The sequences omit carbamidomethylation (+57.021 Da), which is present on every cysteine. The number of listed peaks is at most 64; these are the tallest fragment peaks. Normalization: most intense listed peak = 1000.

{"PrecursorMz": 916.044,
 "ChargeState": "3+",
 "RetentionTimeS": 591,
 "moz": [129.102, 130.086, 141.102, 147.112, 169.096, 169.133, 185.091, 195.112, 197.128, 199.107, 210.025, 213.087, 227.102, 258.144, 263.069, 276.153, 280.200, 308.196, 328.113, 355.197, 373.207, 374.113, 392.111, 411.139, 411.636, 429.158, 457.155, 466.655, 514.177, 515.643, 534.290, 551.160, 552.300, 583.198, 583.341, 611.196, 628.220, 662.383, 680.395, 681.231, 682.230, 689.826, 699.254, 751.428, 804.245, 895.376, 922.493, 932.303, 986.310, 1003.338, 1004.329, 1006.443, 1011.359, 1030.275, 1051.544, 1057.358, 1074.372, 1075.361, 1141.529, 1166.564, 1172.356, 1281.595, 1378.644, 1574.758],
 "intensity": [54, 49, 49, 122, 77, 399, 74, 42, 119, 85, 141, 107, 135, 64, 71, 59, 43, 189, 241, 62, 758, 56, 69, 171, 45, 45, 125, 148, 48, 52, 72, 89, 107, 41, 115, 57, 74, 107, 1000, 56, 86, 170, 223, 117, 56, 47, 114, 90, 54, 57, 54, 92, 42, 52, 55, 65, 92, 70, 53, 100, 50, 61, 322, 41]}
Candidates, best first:
1) M[Oxidation]DENDS[Phospho]GGQAAPVPDDEGNAPPLPEK | 90%
Modified residues: oxidation on M1 and phosphorylation on S6
Monoisotopic mass: 2745.1113 Da
Matched intensity: 76%
Bonds covered: 15 of 25
Precursor neutral mass: 2745.110 Da
Annotated peaks: 680.395 -> y6+, 373.207 -> y3+, 169.133 -> internal PV-CO, 1378.644 -> y13+, 328.113 -> b3-CH4SO+, 308.196 -> internal PPL, 689.826 -> y13++, 227.102 -> internal PE, 457.155 -> internal PDDE, 147.112 -> y1+, 197.128 -> internal PV, 751.428 -> y7+, 583.341 -> y5+, 922.493 -> y9+, 662.383 -> y6-H2O+, 213.087 -> internal PD, 1166.564 -> y11+, 1074.372 -> b11-H3PO4+, 932.303 -> b9-H3PO4+, 199.107 -> internal PE-CO, 169.096 -> internal AP, 628.220 -> internal PDDEGN, 185.091 -> internal PD-CO, 534.290 -> internal PPLPE, 263.069 -> b2+, 392.111 -> b3+, 258.144 -> y2-H2O+, 355.197 -> y3-H2O+, 1281.595 -> y12+, 276.153 -> y2+, 1003.338 -> b10-H3PO4+, 804.245 -> b8-H3PO4+, 1051.544 -> y10+, 129.102 -> y1-H2O+, 1030.275 -> b9+, 1172.356 -> b11+, 141.102 -> internal AP-CO, 130.086 -> y1-NH3+, 514.177 -> internal PDDEG, 195.112 -> internal PP, 1574.758 -> y15+

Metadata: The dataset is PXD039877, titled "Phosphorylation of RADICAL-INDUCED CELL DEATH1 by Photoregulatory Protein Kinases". Organism of origin: Arabidopsis thaliana. The sample: material: recombinant GST-RCD1 protein; treatment: in vitro kinase assay with GST-PPK4; extract: TiO2 phosphopeptide enrichment. Proteolysis: trypsin. The spectra come from Q Exactive HF, and fragmentation was by HCD.